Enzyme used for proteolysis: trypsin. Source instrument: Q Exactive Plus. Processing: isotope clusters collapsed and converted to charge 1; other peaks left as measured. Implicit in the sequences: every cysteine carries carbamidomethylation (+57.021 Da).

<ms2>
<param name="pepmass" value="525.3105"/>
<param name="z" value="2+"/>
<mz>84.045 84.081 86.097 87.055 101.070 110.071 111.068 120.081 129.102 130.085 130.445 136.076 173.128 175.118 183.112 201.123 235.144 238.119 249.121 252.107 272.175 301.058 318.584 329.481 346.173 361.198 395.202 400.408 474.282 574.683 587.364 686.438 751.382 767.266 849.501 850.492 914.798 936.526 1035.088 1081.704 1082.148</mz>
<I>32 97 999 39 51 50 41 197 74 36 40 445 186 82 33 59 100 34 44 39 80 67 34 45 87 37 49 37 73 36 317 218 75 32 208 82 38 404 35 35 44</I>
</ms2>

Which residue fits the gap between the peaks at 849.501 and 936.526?
The two peaks differ by 87.025; this matches serine (S), residue mass 87.032.

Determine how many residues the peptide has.
8 residues.

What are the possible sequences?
{"ISYVLLWR": 0.99}

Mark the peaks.
86.097 (immonium L/I); 136.076 (immonium Y); 173.128 (a(2)+); 175.118 (y(1)+); 183.112 (b(2)-H2O+); 201.123 (b(2)+); 346.173 (b(3)-H2O+); 361.198 (y(2)+); 474.282 (y(3)+); 587.364 (y(4)+); 686.438 (y(5)+); 849.501 (y(6)+); 936.526 (y(7)+)

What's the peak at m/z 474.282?
The ion y(3)+ accounts for m/z 474.282: the last 3 residues (LWR), charge 1+.

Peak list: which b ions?
b2.